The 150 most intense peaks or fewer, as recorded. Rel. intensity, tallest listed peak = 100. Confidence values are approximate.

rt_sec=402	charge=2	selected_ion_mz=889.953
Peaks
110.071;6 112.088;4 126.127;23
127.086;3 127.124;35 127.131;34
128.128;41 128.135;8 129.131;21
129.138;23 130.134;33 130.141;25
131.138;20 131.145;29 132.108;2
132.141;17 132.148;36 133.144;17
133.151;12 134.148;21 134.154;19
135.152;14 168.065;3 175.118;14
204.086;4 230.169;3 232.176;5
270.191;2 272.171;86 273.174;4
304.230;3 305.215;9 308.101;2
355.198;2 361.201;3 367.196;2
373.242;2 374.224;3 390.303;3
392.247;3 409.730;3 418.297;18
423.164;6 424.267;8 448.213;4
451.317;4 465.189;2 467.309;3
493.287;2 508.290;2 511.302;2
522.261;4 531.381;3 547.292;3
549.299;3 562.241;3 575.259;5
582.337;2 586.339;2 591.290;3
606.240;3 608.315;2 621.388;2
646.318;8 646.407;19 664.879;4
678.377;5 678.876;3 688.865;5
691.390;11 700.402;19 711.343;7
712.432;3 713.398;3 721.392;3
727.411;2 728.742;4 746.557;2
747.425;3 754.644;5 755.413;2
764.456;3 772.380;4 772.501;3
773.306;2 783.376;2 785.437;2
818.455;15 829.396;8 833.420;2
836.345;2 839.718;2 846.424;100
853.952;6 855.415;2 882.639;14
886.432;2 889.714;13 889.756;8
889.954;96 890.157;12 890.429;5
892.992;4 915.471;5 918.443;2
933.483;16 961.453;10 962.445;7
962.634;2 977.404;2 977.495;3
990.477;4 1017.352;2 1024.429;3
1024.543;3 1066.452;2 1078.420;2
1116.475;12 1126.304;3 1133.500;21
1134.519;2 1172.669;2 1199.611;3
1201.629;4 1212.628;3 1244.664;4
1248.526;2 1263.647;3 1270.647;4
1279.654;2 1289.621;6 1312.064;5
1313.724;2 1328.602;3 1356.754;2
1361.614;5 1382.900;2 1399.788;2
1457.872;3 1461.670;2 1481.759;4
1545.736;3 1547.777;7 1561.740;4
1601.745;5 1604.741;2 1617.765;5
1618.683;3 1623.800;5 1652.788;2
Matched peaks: 175.12: y1, 272.17: y2, 423.16: y3, 846.42: y7, 961.45: y8, 1133.50: y10, 1248.53: y11, 1361.61: y12, 418.30: b1, 531.38: b2, 646.41: b3, 818.46: b5, 933.48: b6, 562.24: y4-NH3, 772.38: y6-NH3, 829.40: y7-NH3, 1116.48: y10-NH3, 915.47: b6-H2O, 390.30: a1, 889.95: prec(2+), 270.19: int(LR), 308.10: int(RC[Trioxidation]), 424.27: int(GPLR), 112.09: Imm-R-NH3, 305.22: intact tag, 126.13: reporter ion, 127.12: reporter ion, 127.13: reporter ion, 128.13: reporter ion, 128.14: reporter ion, 129.13: reporter ion, 129.14: reporter ion, 130.13: reporter ion, 130.14: reporter ion, 131.14: reporter ion, 131.15: reporter ion, 132.14: reporter ion, 132.15: reporter ion, 133.14: reporter ion, 133.15: reporter ion, 134.15: reporter ion, 134.15: reporter ion, 135.15: reporter ion, 273.17: y2 iso1
Sequences that fit:
* [TMTpro]-LLDGDDGPLRC[Trioxidation]PR (prob. 0.90)
PTMs: a TMTpro tag on the N-terminus and trioxidation on C11
Calculated mass: 1777.8953 Da
Matched intensity: 69%
Precursor neutral mass: 1777.891 Da

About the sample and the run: The sample comes from Homo sapiens. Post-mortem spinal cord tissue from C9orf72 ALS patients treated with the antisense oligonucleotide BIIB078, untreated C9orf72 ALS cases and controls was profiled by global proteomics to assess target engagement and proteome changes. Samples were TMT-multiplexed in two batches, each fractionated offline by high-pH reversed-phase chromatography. Conditions of this sample: run type: fraction series; material: spinal cord tissue; extract: high-pH reversed-phase peptide fraction; fraction: 60. The peptides result from digestion with trypsin. MS2 spectra: HCD, acquired on Orbitrap Astral.